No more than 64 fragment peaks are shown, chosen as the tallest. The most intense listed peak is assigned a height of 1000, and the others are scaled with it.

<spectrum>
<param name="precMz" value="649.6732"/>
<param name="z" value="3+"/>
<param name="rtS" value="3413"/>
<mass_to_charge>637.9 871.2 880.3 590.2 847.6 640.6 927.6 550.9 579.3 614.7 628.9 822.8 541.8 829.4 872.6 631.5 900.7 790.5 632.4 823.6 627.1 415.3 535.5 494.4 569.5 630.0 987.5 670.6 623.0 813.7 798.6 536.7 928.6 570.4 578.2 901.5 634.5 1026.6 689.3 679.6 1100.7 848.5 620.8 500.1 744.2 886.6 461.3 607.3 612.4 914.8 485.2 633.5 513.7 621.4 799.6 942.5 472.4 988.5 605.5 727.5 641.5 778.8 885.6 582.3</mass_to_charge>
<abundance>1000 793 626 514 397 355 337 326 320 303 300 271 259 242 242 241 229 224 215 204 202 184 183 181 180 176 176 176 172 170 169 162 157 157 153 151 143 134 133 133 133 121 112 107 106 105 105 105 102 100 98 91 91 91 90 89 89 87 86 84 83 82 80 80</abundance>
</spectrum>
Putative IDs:
#1 TSDSERPLTIGTVESVQK (firm, 99%)
Modifications: none
Elemental formula: C81H139N23O32
Theoretical neutral mass: 1945.9956 Da
Precursor mass error: +1.1 ppm
Cleavages seen: 9 of 17
Neutral mass: 1945.998 Da
Order taken from the database: T1-S2, S4-L8, S15-K18
Peaks accounted for: 461.3 = y4 | 494.4 = b9++ | 550.9 = b10++ | 579.3 = b11++ | 590.2 = y5 | 679.6 = b13++ | 689.3 = y6 | 744.2 = b14++ | 790.5 = y7 | 822.8 = y15++ | 847.6 = y8 | 848.5 = y8 M+1 | 880.3 = y16++ | 886.6 = b8 | 987.5 = b9 | 988.5 = b9 M+1 | 1100.7 = b10

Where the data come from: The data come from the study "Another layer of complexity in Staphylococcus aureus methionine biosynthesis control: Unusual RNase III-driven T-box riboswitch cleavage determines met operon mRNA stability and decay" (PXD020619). The sample was sourced from Staphylococcus aureus subsp. aureus str. Newman. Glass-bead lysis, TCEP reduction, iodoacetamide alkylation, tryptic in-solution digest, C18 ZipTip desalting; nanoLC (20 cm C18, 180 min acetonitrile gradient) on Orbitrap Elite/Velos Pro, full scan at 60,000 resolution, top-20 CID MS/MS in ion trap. Proteins were cut into peptides with trypsin. Precursor fragmentation: CID. Low-resolution MS/MS; allow 0.5 m/z on fragment masses.